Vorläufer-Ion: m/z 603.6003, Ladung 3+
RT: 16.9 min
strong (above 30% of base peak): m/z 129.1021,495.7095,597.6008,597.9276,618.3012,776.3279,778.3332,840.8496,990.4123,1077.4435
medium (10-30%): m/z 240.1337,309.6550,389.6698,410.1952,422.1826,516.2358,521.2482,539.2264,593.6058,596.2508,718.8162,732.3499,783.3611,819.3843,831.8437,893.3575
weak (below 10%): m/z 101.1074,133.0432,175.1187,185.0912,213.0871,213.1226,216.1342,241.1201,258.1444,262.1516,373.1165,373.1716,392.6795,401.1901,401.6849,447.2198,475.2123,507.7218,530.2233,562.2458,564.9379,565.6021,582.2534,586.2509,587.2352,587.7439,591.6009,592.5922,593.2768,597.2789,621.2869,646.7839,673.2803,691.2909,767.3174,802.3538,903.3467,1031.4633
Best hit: KEDGSSKSPDC(cam)PVC(cam)SR (99%)
Mods: carbamidomethylation on C11 and carbamidomethylation on C14 | Precursor mass error: -2.1 ppm | Matched intensity: 81% | Protein match: E3 ubiquitin-protein transferase MAEA (MAEA, Q7L5Y9) | Organism: Homo sapiens | Neutral mass: 1807.779 Da | Residues whose order the peaks leave open: G4-S5, S6-K7
What each peak is: 175.1187 (y1), 262.1516 (y2), 422.1826 (y3), 521.2482 (y4), 618.3012 (y5), 309.6550 (y5^2), 778.3332 (y6), 389.6698 (y6^2), 893.3575 (y7), 990.4123 (y8), 495.7095 (y8^2), 1077.4435 (y9), 539.2264 (y9^2), 646.7839 (y11^2), 718.8162 (y13^2), 776.3279 (y14^2), 840.8496 (y15^2), 258.1444 (b2), 373.1716 (b3), 732.3499 (b7), 819.3843 (b8), 410.1952 (b8^2), 1031.4633 (b10), 516.2358 (b10^2), 596.2508 (b11^2), 530.2233 (y9-18^2), 767.3174 (y14-18^2), 831.8437 (y15-18^2), 240.1337 (b2-18), 241.1201 (b2-17), 586.2509 (b6-18), 587.2352 (b6-17), 802.3538 (b8-17), 401.1901 (b8-18^2), 401.6849 (b8-17^2), 507.7218 (b10-17^2), 101.1074 (a1), 597.6008 (parent-18^3), 597.9276 (parent-17^3), 185.0912 (internal SP), 213.0871 (internal PD), 216.1342 (internal SK), 373.1165 (internal PDC(cam)), 133.0432 (imm. C(cam))

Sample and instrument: The material is from Homo sapiens. Fragmentation mode: HCD.